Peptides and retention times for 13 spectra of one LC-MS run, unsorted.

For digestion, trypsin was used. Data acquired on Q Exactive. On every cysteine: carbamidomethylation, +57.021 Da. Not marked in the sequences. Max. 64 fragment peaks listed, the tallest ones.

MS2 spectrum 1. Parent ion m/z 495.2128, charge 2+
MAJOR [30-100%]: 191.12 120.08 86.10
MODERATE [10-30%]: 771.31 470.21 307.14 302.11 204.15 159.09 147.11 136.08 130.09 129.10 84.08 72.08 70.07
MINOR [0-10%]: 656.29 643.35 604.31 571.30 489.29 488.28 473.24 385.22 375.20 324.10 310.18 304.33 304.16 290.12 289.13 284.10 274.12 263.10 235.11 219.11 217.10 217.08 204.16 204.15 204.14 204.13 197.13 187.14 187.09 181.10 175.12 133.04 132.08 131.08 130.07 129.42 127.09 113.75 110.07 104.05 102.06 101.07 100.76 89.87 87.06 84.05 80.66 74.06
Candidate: AFDWYCK (confidence 0.98)
Labelled peaks:
imm. F: 120.08
a2: 191.12
y2: 307.14
imm. Y: 136.08
imm. W: 159.09
int(DW): 302.11
y1-H2O: 129.10
imm. K-NH3: 84.08
y1: 147.11
y5: 771.31
y3: 470.21
y1-NH3: 130.09
imm. C(cam): 133.04
b2: 219.11
y4: 656.29
int(DW-CO): 274.12
int(YC): 324.10
y2-H2O: 289.13
int(FD): 263.10
int(FD-CO): 235.11
y2-NH3: 290.12
RT (min): 61.1

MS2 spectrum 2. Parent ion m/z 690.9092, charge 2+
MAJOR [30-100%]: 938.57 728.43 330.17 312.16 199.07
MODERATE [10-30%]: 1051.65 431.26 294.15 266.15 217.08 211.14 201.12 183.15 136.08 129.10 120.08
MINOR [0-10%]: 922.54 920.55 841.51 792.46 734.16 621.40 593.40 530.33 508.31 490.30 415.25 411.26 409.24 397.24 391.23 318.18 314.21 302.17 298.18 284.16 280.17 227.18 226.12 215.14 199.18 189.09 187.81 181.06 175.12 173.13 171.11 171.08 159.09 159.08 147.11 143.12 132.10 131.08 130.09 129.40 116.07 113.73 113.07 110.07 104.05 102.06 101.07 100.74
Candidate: ESLLPLPTVLGNK (confidence 0.99)
Labelled peaks:
y9: 938.57
b3-H2O: 312.16
y7: 728.43
b3: 330.17
b2-H2O: 199.07
b2: 217.08
int(LP-CO): 183.15
y1-H2O: 129.10
int(LP): 211.14
y4: 431.26
int(SL): 201.12
y10: 1051.65
y1: 147.11
int(PLPTVL): 621.40
int(SLLP): 411.26
int(PTV): 298.18
int(PTV-H2O): 280.17
int(PLPTV): 508.31
y3: 318.18
int(SLL): 314.21
a1: 102.06
a2: 189.09
y1-NH3: 130.09
int(LG): 171.11
y8: 841.51
int(LG-CO): 143.12
int(LL-CO): 199.18
int(LL): 227.18
a3: 302.17
int(PLPT): 409.24
y9-H2O: 920.55
int(SL-CO): 173.13
y5: 530.33
RT (min): 87.0

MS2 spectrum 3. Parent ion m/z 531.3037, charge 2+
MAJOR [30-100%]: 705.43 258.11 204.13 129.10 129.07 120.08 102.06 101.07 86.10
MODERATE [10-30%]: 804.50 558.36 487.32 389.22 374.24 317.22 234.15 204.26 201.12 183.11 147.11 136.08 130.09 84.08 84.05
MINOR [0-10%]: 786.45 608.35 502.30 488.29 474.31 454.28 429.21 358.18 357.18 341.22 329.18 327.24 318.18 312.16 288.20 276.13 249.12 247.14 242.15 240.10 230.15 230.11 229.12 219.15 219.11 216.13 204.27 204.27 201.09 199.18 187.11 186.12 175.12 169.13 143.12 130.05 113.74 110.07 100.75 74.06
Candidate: GAEVFALGIGK (confidence 0.99)
Labelled peaks:
b2: 129.07
imm. L/I: 86.10
a2: 101.07
imm. E: 102.06
b3: 258.11
imm. F: 120.08
y7: 705.43
y2: 204.13
y1-H2O: 129.10
imm. E-H2O: 84.05
y4: 374.24
imm. K-NH3: 84.08
y5: 487.32
y6: 558.36
int(EV-CO): 201.12
y1: 147.11
y8: 804.50
y1-NH3: 130.09
int(FALG): 389.22
y3: 317.22
y2-H2O: 186.12
int(EV): 229.12
b4: 357.18
a4: 329.18
y2-NH3: 187.11
int(AE): 201.09
int(VFA): 318.18
b3-H2O: 240.10
int(VF-CO): 219.15
int(ALG): 242.15
int(FA): 219.11
int(LGIG): 341.22
a3: 230.11
int(VF): 247.14
RT (min): 70.5

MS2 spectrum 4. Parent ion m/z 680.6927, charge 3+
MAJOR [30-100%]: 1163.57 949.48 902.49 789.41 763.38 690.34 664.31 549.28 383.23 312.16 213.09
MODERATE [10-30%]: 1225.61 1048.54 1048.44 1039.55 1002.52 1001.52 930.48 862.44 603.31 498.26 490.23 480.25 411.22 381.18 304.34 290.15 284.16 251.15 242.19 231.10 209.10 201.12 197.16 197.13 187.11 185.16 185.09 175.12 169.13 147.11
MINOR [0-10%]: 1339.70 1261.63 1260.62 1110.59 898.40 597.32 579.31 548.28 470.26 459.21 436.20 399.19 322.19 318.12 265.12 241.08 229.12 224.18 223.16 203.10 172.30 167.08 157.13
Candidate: KLTETEIDAHLVSIAERD (confidence 0.99)
Labelled peaks:
y7: 789.41
y6: 690.34
y8: 902.49
b9 13C: 1002.52
b9: 1001.52
b8: 930.48
y9: 1039.55
y2: 290.15
y11: 1225.61
b2: 242.19
y5: 603.31
y4: 490.23
y10: 1110.59
b2-H2O: 224.18
int(AHL): 322.19
int(TEID): 459.21
RT (min): 67.0

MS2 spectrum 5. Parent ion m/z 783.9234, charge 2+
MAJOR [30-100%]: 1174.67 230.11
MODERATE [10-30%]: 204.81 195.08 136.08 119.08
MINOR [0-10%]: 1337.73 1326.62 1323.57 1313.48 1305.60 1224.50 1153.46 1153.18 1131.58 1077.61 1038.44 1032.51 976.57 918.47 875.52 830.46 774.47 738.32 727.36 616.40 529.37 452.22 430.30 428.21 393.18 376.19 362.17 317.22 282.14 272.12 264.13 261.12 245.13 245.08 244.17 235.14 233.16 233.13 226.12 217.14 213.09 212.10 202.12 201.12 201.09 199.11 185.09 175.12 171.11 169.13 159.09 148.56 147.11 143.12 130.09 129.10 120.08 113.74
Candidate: TQYPTTTGTSVLGLK (confidence 0.99)
Labelled peaks:
b2: 230.11
y12: 1174.67
imm. Y: 136.08
b3: 393.18
y9: 875.52
y13: 1337.73
y11: 1077.61
y10: 976.57
y1: 147.11
int(LG): 171.11
y1-H2O: 129.10
b2-H2O: 212.10
int(PT): 199.11
y4: 430.30
a2: 202.12
y1-NH3: 130.09
y8: 774.47
int(YP-CO): 233.13
y3: 317.22
b2-NH3: 213.09
y6: 616.40
int(YP): 261.12
int(LG-CO): 143.12
y5: 529.37
int(YPT): 362.17
RT (min): 63.1

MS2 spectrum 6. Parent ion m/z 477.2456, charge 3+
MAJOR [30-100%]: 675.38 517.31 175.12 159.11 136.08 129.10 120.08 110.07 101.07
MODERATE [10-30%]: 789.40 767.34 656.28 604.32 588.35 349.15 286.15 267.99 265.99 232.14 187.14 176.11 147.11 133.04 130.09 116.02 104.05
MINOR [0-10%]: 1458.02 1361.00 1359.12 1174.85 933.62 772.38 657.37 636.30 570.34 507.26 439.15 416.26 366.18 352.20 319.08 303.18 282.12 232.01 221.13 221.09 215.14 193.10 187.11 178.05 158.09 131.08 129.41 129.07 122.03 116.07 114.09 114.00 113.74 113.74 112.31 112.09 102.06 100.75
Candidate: TLHGSCVSATLQR (confidence 0.99)
Labelled peaks:
imm. Q: 101.07
y6: 675.38
y4: 517.31
y1: 175.12
imm. H: 110.07
y5: 588.35
a2: 187.14
b6: 656.28
imm. C(cam): 133.04
y2-NH3: 286.15
y1-NH3: 158.09
y6-H2O: 657.37
y2: 303.18
b3: 352.20
y5-H2O: 570.34
imm. R-NH3: 112.09
b2: 215.14
int(HGS): 282.12
y3: 416.26
RT (min): 37.2

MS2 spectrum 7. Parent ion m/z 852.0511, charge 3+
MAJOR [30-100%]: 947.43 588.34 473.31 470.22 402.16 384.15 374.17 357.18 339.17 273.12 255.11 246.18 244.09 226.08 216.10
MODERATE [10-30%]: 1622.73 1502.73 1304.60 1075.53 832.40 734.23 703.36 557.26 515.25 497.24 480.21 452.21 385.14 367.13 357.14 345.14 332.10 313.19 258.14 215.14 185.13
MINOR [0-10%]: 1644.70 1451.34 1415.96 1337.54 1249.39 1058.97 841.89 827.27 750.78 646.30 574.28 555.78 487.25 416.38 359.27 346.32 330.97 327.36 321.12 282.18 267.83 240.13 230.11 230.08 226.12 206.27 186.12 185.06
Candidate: GTNELSGLCGNFNDKDEDDNIVK (confidence 0.99)
Labelled peaks:
int(NE): 244.09
y2: 246.18
int(NE-H2O): 226.08
b4: 402.16
int(TN): 216.10
b3-H2O: 255.11
y5: 588.34
int(NEL): 357.18
y4: 473.31
int(NEL-H2O): 339.17
y8: 947.43
b3: 273.12
b4-H2O: 384.15
a4: 374.17
y7: 832.40
y11: 1304.60
b4-NH3: 385.14
b5: 515.25
y9: 1075.53
y14: 1622.73
int(CGN): 332.10
b5-H2O: 497.24
int(TNE): 345.14
int(LSG): 258.14
y6: 703.36
int(LSG-H2O): 240.13
int(ND): 230.08
y3: 359.27
a5: 487.25
RT (min): 63.7

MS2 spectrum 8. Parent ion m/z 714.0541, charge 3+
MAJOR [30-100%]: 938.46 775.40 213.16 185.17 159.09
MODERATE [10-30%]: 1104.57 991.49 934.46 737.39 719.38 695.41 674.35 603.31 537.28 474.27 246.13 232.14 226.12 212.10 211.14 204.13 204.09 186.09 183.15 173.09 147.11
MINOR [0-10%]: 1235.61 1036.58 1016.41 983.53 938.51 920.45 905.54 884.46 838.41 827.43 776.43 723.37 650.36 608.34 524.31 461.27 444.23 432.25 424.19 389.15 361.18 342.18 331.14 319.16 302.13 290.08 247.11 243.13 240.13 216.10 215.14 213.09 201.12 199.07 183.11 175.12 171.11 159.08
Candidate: LVEKPQPIMLGPNDFSNIK (confidence 0.99)
Labelled peaks:
a2: 185.17
b2: 213.16
y9: 991.49
y8: 934.46
y1: 147.11
y10: 1104.57
b6: 695.41
b8: 905.54
y5: 608.34
y6: 723.37
b9: 1036.58
y11: 1235.61
y4: 461.27
int(PIM): 342.18
Probably co-isolated: VLETDDDNNWYTAELEGR [z=3] - y1 175.12, y2 232.14, y3 361.18, y4 474.27, y5 603.31, y6 674.35, y7 775.40, y8 938.46, b9 1016.41
RT (min): 73.9

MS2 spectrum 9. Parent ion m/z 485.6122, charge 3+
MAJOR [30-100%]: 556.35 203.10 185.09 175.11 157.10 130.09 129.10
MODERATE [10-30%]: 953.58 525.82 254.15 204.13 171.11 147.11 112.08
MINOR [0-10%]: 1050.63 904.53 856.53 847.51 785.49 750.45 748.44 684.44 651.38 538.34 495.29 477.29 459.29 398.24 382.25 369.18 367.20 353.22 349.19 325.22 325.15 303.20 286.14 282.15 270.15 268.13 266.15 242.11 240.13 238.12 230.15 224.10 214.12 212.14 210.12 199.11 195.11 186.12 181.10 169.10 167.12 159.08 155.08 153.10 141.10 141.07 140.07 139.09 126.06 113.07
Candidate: TTTTPPATKPGVVGK (confidence 0.99)
Labelled peaks:
y1-NH3: 130.09
a2: 175.11
y1-H2O: 129.10
b2: 203.10
int(GV): 157.10
y6: 556.35
b2-H2O: 185.09
y10: 953.58
y2: 204.13
y11^2+: 525.82
y1: 147.11
int(TP-CO): 171.11
int(PGV): 254.15
y3: 303.20
y11: 1050.63
int(PPATK): 495.29
y2-H2O: 186.12
y9: 856.53
y10^2+: 477.29
y5^2+: 230.15
y8: 785.49
b3-H2O: 286.14
int(PGVV): 353.22
int(TP): 199.11
int(PG): 155.08
int(PPA): 266.15
int(PA-CO): 141.10
y5: 459.29
int(PA): 169.10
int(PP): 195.11
y7: 684.44
int(PATK): 398.24
int(TPPA): 367.20
int(KPGV): 382.25
int(TP-H2O): 181.10
int(PP-CO): 167.12
int(PAT): 270.15
RT (min): 29.8

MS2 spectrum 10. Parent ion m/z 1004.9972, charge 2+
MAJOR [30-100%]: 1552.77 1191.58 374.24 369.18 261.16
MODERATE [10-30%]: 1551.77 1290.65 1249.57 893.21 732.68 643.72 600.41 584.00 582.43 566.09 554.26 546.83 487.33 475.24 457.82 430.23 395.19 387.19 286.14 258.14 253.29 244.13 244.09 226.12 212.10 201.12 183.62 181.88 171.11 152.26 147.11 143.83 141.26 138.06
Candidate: DGLTAGGFVGCMNELIINK (confidence 0.99)
Labelled peaks:
y2: 261.16
y3: 374.24
y10: 1191.58
b4-H2O: 369.18
y1: 147.11
y14: 1551.77
y11: 1290.65
y2-NH3: 244.13
y4: 487.33
y5: 600.41
a3: 258.14
b3: 286.14
b7-H2O: 554.26
int(GL): 171.11
int(NE): 244.09
b4: 387.19
RT (min): 96.6

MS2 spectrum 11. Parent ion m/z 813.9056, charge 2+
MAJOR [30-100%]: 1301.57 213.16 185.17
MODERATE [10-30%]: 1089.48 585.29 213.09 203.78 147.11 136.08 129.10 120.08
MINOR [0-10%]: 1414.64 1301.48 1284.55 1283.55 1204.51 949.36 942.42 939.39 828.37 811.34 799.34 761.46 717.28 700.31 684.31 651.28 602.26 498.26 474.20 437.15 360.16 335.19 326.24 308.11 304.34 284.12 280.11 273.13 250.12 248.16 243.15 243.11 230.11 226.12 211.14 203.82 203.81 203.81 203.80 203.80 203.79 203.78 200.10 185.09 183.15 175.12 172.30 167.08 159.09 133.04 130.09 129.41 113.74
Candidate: LVIPDFNQDSYSTK (confidence 0.99)
Labelled peaks:
b2: 213.16
a2: 185.17
y11: 1301.57
int(PD): 213.09
y9: 1089.48
y1-H2O: 129.10
y5: 585.29
imm. Y: 136.08
imm. F: 120.08
y1: 147.11
y10: 1204.51
int(PD-CO): 185.09
y8: 942.42
int(PDFNQD): 717.28
y6: 700.31
y3: 335.19
int(PDF): 360.16
y7: 828.37
int(PDFN): 474.20
y11^2+: 651.28
y2: 248.16
y1-NH3: 130.09
y12: 1414.64
int(PDFNQ): 602.26
y4: 498.26
int(IP): 211.14
y7-NH3: 811.34
int(IP-CO): 183.15
b3: 326.24
y11-NH3: 1284.55
y11-H2O: 1283.55
int(NQ): 243.11
RT (min): 72.7

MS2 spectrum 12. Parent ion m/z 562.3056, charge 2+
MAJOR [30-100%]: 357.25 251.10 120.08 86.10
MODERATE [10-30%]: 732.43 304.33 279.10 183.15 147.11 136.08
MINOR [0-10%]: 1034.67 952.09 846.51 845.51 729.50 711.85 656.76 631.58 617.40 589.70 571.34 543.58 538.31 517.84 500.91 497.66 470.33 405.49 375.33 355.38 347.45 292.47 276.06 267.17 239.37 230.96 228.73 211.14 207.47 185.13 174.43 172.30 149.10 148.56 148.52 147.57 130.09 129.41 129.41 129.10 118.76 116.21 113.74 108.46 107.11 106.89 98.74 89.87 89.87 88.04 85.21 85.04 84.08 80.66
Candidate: DYLDFLPIK (confidence 0.99)
Labelled peaks:
a2: 251.10
imm. L/I: 86.10
y3: 357.25
imm. F: 120.08
imm. Y: 136.08
y1: 147.11
b2: 279.10
int(LP-CO): 183.15
y6: 732.43
y1-H2O: 129.10
int(LP): 211.14
imm. K-NH3: 84.08
y4: 470.33
y7 13C: 846.51
y7: 845.51
y1-NH3: 130.09
y5: 617.40
a1: 88.04
RT (min): 94.4

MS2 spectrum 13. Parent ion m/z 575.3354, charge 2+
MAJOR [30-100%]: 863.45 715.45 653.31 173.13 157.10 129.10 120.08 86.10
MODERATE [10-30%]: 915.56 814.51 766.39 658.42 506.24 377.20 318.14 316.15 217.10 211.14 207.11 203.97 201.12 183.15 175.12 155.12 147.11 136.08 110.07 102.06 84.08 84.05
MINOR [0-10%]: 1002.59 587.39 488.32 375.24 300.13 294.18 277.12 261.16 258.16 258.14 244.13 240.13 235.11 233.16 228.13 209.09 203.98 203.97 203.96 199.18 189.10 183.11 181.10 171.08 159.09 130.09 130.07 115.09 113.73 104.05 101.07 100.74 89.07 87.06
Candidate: FSTVGAVLSIR (confidence 0.99)
Labelled peaks:
imm. L/I: 86.10
imm. F: 120.08
y7: 715.45
y1: 175.12
b3-H2O: 318.14
y8: 814.51
y9: 915.56
a2: 207.11
y6: 658.42
b2-H2O: 217.10
y5: 587.39
y4: 488.32
y3: 375.24
b2: 235.11
int(TVG-H2O): 240.13
int(VGA): 228.13
int(TVG): 258.14
y10: 1002.59
RT (min): 74.4